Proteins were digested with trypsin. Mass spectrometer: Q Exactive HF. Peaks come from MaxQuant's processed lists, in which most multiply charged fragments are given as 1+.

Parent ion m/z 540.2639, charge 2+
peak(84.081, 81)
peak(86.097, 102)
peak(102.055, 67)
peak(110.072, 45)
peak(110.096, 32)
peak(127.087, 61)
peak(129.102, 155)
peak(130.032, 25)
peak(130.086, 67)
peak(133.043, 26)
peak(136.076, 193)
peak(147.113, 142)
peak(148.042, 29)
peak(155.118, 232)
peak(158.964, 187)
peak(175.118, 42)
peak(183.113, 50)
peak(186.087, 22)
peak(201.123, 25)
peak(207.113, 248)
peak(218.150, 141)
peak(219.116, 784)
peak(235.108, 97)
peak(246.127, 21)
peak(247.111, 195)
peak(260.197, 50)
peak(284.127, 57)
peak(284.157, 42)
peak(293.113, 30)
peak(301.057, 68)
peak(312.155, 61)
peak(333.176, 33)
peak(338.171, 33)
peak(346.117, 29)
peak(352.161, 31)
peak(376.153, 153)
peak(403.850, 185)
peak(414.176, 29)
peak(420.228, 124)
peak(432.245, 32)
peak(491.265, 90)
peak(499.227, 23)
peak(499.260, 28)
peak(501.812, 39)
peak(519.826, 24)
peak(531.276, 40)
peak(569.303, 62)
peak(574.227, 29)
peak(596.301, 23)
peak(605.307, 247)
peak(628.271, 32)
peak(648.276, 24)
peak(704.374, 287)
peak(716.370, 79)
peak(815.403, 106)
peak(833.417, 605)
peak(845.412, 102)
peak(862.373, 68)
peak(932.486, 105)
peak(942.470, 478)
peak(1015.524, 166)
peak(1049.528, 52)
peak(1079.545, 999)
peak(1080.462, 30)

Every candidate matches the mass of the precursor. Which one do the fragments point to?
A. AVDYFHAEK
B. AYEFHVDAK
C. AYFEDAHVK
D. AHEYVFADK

Answer: B

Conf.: almost certain
Fragment annotation:
- y1, 147.113
- y2, 218.150
- y3, 333.176
- y4, 432.245
- y5, 569.303
- y6, 716.370
- y7, 845.412
- b2, 235.108
- b5, 648.276
- b7, 862.373
- y1-H2O, 129.102
- y1-NH3, 130.086
- y2-NH3, 201.123
- a2, 207.113
- imm(K-NH3), 84.081
- imm(E), 102.055
- imm(H), 110.072
- imm(Y), 136.076